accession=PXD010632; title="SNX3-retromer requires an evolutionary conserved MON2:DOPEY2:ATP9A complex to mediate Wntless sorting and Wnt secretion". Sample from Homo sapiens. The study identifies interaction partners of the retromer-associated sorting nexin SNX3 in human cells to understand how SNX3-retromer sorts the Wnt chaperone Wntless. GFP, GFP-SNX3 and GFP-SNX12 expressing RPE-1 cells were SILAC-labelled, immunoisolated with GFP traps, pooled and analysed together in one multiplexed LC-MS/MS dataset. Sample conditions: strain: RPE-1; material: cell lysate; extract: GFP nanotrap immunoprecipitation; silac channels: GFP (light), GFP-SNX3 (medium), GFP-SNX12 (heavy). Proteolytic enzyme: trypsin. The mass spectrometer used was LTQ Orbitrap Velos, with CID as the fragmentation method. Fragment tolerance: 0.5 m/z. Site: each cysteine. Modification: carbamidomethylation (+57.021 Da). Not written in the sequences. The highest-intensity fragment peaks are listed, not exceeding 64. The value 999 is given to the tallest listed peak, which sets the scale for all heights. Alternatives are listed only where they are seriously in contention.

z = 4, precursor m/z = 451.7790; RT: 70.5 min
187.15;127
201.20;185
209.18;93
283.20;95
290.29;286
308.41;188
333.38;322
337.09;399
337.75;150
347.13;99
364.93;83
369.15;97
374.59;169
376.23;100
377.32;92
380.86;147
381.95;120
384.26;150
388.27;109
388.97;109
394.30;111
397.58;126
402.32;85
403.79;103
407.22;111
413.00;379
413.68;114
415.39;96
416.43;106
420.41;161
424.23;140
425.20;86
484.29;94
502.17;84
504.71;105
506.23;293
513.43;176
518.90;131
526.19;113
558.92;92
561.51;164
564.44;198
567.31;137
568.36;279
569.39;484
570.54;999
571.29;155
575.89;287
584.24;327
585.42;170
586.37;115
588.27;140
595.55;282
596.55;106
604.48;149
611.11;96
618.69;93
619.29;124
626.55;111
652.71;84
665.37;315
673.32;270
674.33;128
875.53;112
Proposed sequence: LK[Label:13C(6)15N(2)]HLDFLK[Label:13C(6)15N(2)]QPLATQK[Label:13C(6)15N(2)]
Confidence in the match: firm
Other candidates: -
Modified residues: a heavy SILAC label on K2, a heavy SILAC label on K8 and a heavy SILAC label on K15 | Calculated mass: 1803.0833 Da | Mass error: +2.0 ppm | Share of listed intensity explained: 32% | Bonds covered: 7 of 14 | Protein match: Microtubule-associated protein 1B (MAP1B, P46821) | Stretches of unproven order: L1-D5, F6-L7, L11-A12, Q14-K15
Assignments:
283.20 → y2 +QK[Label:13C(6)15N(2)]
384.26 → y3 +T
568.36 → y5 +LA
665.37 → y6 +P
333.38 → y6++
595.55 → y10++
308.41 → b5++
875.53 → b7 +FL
506.23 → b8++ +K[Label:13C(6)15N(2)]
570.54 → b9++ +Q
413.00 → b10+++ +P
397.58 → y7++ or y10+++